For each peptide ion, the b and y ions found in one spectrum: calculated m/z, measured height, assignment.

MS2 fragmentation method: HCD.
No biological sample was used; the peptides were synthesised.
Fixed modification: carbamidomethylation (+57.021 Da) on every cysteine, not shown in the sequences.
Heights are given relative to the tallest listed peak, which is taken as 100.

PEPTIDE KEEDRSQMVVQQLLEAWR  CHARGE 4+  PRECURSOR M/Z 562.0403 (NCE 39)
175.119 : 36 = y1,
337.685 : 1 = y5(2+),
361.198 : 11 = y2,
432.235 : 46 = y3,
437.207 : 16 = b7(2+),
502.214 : 3 = b4,
502.727 : 47 = b8(2+),
552.261 : 92 = b9(2+),
561.278 : 83 = y4,
601.795 : 60 = b10(2+),
658.315 : 3 = b5,
665.825 : 28 = b11(2+),
674.362 : 100 = y5,
729.854 : 12 = b12(2+),
787.446 : 22 = y6,
873.406 : 4 = b7,
915.505 : 6 = y7,
1004.447 : 8 = b8,
1103.515 : 14 = b9,
1202.583 : 9 = b10,
1330.642 : 3 = b11

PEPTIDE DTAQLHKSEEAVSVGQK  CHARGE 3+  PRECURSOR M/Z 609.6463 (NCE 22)
147.113 : 12 = y1,
217.082 : 25 = b2,
332.193 : 12 = y3,
416.178 : 25 = b4,
441.227 : 12 = b8(2+),
505.749 : 50 = b9(2+),
518.293 : 63 = y5,
570.270 : 63 = b10(2+),
581.309 : 50 = y11(2+),
605.789 : 75 = b11(2+),
617.362 : 50 = y6,
649.839 : 100 = y12(2+),
655.323 : 50 = b12(2+),
666.321 : 25 = b6,
688.399 : 50 = y7,
698.839 : 12 = b13(2+),
706.381 : 63 = y13(2+),
770.410 : 50 = y14(2+),
805.928 : 75 = y15(2+),
817.441 : 38 = y8,
840.913 : 12 = b16(2+)

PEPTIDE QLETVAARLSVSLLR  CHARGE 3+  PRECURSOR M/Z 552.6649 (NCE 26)
175.119 : 3 = y1,
242.150 : 8 = b2,
371.193 : 3 = b3,
401.287 : 1 = y3,
472.306 : 6 = y8(2+),
488.319 : 7 = y4,
507.825 : 18 = y9(2+),
543.343 : 100 = y10(2+),
587.388 : 5 = y5,
592.877 : 39 = y11(2+),
643.401 : 55 = y12(2+),
674.420 : 4 = y6,
707.922 : 72 = y13(2+),
764.464 : 10 = y14(2+),
787.504 : 2 = y7

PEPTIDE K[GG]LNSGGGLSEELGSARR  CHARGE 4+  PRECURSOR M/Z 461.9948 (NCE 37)
175.119 : 32 = y1,
273.659 : 5 = y5(2+),
330.201 : 20 = y6(2+),
356.229 : 9 = b2,
394.722 : 25 = y7(2+),
459.244 : 25 = y8(2+),
470.272 : 9 = b3,
502.760 : 100 = y9(2+),
546.311 : 8 = y5,
559.302 : 12 = y10(2+),
587.812 : 13 = y11(2+),
614.326 : 6 = b5,
616.323 : 23 = y12(2+),
644.834 : 19 = y13(2+),
688.350 : 9 = y14(2+),
728.369 : 17 = b7

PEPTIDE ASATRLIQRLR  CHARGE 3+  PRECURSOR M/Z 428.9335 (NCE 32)
159.076 : 29 = b2,
175.119 : 44 = y1,
222.656 : 2 = y3(2+),
286.685 : 4 = y4(2+),
288.203 : 9 = y2,
343.227 : 7 = y5(2+),
399.769 : 13 = y6(2+),
477.820 : 2 = y7(2+),
487.262 : 7 = b5,
499.299 : 38 = b9(2+),
528.343 : 11 = y8(2+),
555.841 : 100 = b10(2+),
563.862 : 40 = y9(2+),
572.363 : 7 = y4,
600.346 : 7 = b6,
607.378 : 69 = y10(2+),
713.430 : 2 = b7

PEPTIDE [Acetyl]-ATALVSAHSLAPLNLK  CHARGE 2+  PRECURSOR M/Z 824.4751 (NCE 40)
147.113 : 20 = y1,
215.103 : 34 = b2,
260.197 : 9 = y2,
286.140 : 100 = b3,
374.240 : 17 = y3,
399.224 : 43 = b4,
487.324 : 5 = y4,
498.292 : 12 = b5,
584.377 : 41 = y5,
655.414 : 13 = y6,
793.420 : 8 = b8,
855.530 : 7 = y8,
880.452 : 11 = b9,
992.589 : 4 = y9,
993.536 : 6 = b10,
1064.573 : 12 = b11,
1150.658 : 3 = y11

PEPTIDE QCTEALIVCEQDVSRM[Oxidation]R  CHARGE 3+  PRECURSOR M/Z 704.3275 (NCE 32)
175.119 : 7 = y1,
289.096 : 16 = b2,
332.682 : 11 = y5(2+),
390.144 : 1 = b3,
454.224 : 8 = y7(2+),
518.746 : 3 = y8(2+),
598.761 : 24 = y9(2+),
648.295 : 60 = y10(2+),
664.356 : 9 = y5,
704.837 : 100 = y11(2+),
761.379 : 75 = y12(2+),
796.898 : 88 = y13(2+),
861.419 : 43 = y14(2+),
911.943 : 67 = y15(2+),
991.958 : 13 = y16(2+)

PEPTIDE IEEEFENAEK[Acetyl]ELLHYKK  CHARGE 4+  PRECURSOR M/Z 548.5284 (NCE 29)
147.113 : 24 = y1,
243.134 : 48 = b2,
275.208 : 11 = y2,
344.711 : 2 = y5(2+),
367.554 : 3 = y8(3+),
372.177 : 28 = b3,
401.253 : 3 = y6(2+),
434.247 : 15 = y10(3+),
438.271 : 18 = y3,
465.774 : 11 = y7(2+),
472.261 : 2 = y11(3+),
501.219 : 50 = b4,
550.827 : 100 = y8(2+),
575.330 : 26 = y4,
615.348 : 53 = y9(2+),
648.288 : 32 = b5,
650.867 : 77 = y10(2+),
688.414 : 15 = y5,
707.888 : 70 = y11(2+),
772.409 : 11 = y12(2+),
777.330 : 11 = b6,
801.498 : 11 = y6,
845.944 : 8 = y13(2+),
891.373 : 3 = b7,
910.465 : 3 = y14(2+),
930.541 : 15 = y7,
1100.646 : 6 = y8

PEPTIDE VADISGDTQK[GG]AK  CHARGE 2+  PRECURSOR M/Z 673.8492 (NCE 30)
147.113 : 9 = y1,
171.113 : 15 = b2,
218.150 : 5 = y2,
286.140 : 72 = b3,
399.224 : 6 = b4,
460.288 : 8 = y3,
474.741 : 10 = y8(2+),
486.256 : 4 = b5,
531.283 : 6 = y9(2+),
543.277 : 1 = b6,
588.346 : 4 = y4,
588.796 : 9 = y10(2+),
624.315 : 6 = y11(2+),
658.304 : 1 = b7,
689.394 : 13 = y5,
804.421 : 8 = y6,
861.442 : 43 = y7,
948.474 : 100 = y8,
1061.559 : 11 = y9,
1176.585 : 17 = y10,
1247.623 : 4 = y11

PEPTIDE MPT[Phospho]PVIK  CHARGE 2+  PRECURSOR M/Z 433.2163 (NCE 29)
147.113 : 24 = y1,
228.663 : 1 = y4(2+),
229.101 : 5 = b2,
260.197 : 16 = y2,
359.265 : 3 = y3,
367.696 : 100 = y6(2+),
410.115 : 10 = b3,
456.318 : 46 = y4,
606.236 : 6 = b5,
734.385 : 41 = y6

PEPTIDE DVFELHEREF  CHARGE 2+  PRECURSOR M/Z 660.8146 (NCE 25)
166.086 : 3 = y1,
215.103 : 23 = b2,
295.129 : 1 = y2,
359.169 : 4 = y5(2+),
362.171 : 18 = b3,
415.711 : 9 = y6(2+),
451.230 : 13 = y3,
480.233 : 13 = y7(2+),
491.214 : 27 = b4,
513.754 : 11 = b8(2+),
553.767 : 100 = y8(2+),
578.275 : 32 = b9(2+),
580.273 : 26 = y4,
603.301 : 23 = y9(2+),
604.298 : 8 = b5,
717.331 : 48 = y5,
741.357 : 8 = b6,
830.416 : 24 = y6,
870.399 : 5 = b7,
959.458 : 16 = y7,
1026.500 : 2 = b8,
1106.526 : 14 = y8